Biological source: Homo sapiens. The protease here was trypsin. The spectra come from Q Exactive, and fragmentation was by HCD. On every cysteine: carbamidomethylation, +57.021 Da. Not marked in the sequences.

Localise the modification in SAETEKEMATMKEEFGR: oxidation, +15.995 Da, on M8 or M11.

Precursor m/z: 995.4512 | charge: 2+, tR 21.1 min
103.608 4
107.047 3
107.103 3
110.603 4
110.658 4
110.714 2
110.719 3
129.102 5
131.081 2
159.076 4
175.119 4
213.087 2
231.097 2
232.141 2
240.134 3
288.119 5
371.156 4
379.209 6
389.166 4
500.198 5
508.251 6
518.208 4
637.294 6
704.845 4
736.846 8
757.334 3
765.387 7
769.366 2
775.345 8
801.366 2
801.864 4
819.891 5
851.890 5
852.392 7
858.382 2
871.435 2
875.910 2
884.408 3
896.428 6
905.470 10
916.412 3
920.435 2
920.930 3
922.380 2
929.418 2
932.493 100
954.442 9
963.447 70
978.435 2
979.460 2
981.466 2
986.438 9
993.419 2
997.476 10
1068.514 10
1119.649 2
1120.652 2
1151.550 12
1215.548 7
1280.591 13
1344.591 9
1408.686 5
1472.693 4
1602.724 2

Site = M8; peptide = SAETEKEM[Oxidation]ATMKEEFGR. Take y7 at 896.428, y8 at 997.476 and y9 at 1068.514: this evidence fits M8 and not M11.

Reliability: 99%
Peak identities:
a2	131.081
b2	159.076
y1	175.119
y2	232.141
b3	288.119
b4-H2O	371.156
y3	379.209
b4	389.166
b5-H2O	500.198
y4	508.251
b5	518.208
y5	637.294
y12-CH4SO^2+	704.845
y12^2+	736.846
b7-H2O	757.334
y6	765.387
y13-CH4SO^2+	769.366
b7	775.345
y13^2+	801.366
y13^2+ M+1	801.864
y14-CH4SO^2+	819.891
y14^2+	851.890
y14^2+ M+1	852.392
b8-CH4SO	858.382
y15-CH4SO^2+	884.408
y7	896.428
y15^2+	916.412
b8	922.380
b9-CH4SO	929.418
precursor-CH4SO^2+	963.447
y8-H2O	979.460
precursor-H2O^2+	986.438
b9	993.419
y8	997.476
y9	1068.514
y10-CH4SO	1151.550
y10	1215.548
y11-CH4SO	1280.591
y11	1344.591
y12-CH4SO	1408.686
y12	1472.693